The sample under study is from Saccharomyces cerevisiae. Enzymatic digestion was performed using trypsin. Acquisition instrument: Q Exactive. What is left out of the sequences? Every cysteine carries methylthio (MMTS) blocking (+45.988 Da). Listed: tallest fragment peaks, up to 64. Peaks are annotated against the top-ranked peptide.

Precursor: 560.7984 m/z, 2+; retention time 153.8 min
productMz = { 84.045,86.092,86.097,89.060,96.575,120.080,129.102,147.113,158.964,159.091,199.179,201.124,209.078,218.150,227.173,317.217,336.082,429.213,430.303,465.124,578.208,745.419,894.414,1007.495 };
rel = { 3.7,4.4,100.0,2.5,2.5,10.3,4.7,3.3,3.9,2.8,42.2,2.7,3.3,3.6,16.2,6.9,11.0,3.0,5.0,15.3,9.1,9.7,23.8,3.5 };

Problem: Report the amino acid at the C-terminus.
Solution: Lysine (K).

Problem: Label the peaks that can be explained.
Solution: 84.045 is imm(E-18) | 86.097 is imm(L/I) | 129.102 is y1-18 | 147.113 is y1 | 159.091 is imm(W) | 199.179 is a2 | 201.124 is y2-17 | 218.150 is y2 | 227.173 is b2 | 317.217 is y3 | 336.082 is internal-CW | 429.213 is internal-WEL | 430.303 is y4 | 465.124 is internal-CWE | 578.208 is internal-LCWE | 745.419 is y6 | 894.414 is y7 | 1007.495 is y8

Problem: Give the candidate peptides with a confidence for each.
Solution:
1) ILCWELVAK (0.99)